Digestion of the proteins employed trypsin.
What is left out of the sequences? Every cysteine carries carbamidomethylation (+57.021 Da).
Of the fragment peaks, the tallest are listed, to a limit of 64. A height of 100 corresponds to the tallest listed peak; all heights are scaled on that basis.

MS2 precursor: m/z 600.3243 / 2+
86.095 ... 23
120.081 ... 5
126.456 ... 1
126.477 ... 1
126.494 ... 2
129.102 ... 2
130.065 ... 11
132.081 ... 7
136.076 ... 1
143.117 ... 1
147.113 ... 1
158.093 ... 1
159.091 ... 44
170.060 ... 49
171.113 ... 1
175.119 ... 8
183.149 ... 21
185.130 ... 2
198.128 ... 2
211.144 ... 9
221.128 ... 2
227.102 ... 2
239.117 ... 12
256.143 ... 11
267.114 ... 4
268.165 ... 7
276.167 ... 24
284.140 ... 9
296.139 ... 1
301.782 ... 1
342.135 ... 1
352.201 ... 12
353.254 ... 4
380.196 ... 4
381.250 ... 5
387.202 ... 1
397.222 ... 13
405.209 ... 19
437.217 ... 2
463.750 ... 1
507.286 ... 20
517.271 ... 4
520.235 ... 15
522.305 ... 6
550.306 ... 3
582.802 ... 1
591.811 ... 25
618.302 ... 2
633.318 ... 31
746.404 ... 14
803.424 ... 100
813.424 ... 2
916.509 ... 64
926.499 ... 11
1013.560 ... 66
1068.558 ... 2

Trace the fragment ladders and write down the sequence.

The precursor ion (m/z 600.3243, charge 2+) has a neutral mass of 1198.634 Da.

Reading from the C-terminal end, the y series starts at water plus a proton (19.018):
y1 175.119: +156.101 = R
y2 276.167: +101.048 = T
y3 405.209: +129.042 = E
y4 520.235: +115.026 = D
y5 633.318: +113.083 = L/I
y6 746.404: +113.086 = L/I
y7 803.424: +57.020 = G
y8 916.509: +113.085 = L/I
y9 1013.560: +97.051 = P
Between the last y ion and the whole peptide (MH+): 186.08 = W

For the b series, read from the N-terminus and start from a proton (1.007):
b2 284.140: +283.133 = perhaps P + W (order unknown)
b3 397.222: +113.082 = L/I

Matched to WPLGLLDETR, 1198.635 Da calc. The mass differences alone cannot distinguish L from I.

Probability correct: 0.99
What each peak is: 86.095 -> immonium L/I, 143.117 -> int(LG-28), 158.093 -> y1-17, 159.091 -> immonium W, 171.113 -> int(LG), 175.119 -> y1, 183.149 -> int(PL-28), 211.144 -> int(PL), 256.143 -> a2, 268.165 -> int(PLG), 276.167 -> y2, 284.140 -> b2, 381.250 -> int(PLGL), 387.202 -> y3-18, 397.222 -> b3, 405.209 -> y3, 507.286 -> y9(2+), 520.235 -> y4, 591.811 -> p-17(2+), 633.318 -> y5, 746.404 -> y6, 803.424 -> y7, 916.509 -> y8, 1013.560 -> y9